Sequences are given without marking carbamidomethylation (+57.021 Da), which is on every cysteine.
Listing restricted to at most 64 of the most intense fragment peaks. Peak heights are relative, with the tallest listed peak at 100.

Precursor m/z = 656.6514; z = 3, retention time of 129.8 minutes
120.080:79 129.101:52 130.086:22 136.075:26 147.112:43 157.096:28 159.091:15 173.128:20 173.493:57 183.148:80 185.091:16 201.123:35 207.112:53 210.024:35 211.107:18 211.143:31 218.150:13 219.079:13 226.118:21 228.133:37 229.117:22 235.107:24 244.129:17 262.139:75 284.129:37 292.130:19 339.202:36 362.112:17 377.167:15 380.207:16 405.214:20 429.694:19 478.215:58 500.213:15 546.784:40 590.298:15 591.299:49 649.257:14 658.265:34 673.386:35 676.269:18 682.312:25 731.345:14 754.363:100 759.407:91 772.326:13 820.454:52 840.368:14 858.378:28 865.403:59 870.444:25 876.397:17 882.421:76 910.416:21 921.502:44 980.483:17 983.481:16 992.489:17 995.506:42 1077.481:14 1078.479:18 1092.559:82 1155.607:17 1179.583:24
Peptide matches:
  VQSNCSLSPIQYLTDDK (0.99)
Mods: only the fixed ones
Formula: C83H134N22O31S
Theoretical neutral mass: 1966.9306 Da
Matched intensity: 60%
Residues the ladder does not order: V1-Q2, S3-S6
Peaks accounted for: 129.10 y(1)-18; 130.09 y(1)-17; 136.08 immonium Y; 147.11 y(1); 157.10 internal SP-28; 173.13 internal SL-28; 183.15 internal PI-28; 185.09 internal SP; 201.12 internal SL; 211.11 b(2)-17; 211.14 internal PI; 228.13 b(2); 244.13 y(2)-18; 262.14 y(2); 292.13 internal QY; 339.20 internal PIQ; 362.11 internal SNC; 377.17 y(3); 405.21 internal IQY; 478.22 y(4); 546.78 y(9)^2; 590.30 y(10)^2; 591.30 y(5); 658.27 b(6)-18; 676.27 b(6); 754.36 y(6); 772.33 b(7)-17; 858.38 b(8)-18; 865.40 y(7)-17; 876.40 b(8); 882.42 y(7); 995.51 y(8); 1092.56 y(9); 1179.58 y(10)

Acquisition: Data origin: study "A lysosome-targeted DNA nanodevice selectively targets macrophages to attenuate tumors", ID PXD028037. The biological source of the sample is Mus musculus. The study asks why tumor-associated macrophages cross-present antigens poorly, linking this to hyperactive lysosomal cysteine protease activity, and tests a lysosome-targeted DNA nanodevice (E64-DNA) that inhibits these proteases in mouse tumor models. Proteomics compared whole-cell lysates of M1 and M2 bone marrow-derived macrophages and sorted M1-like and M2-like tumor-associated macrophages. Proteins were cut into peptides with trypsin. Measured on Orbitrap Fusion Lumos (HCD).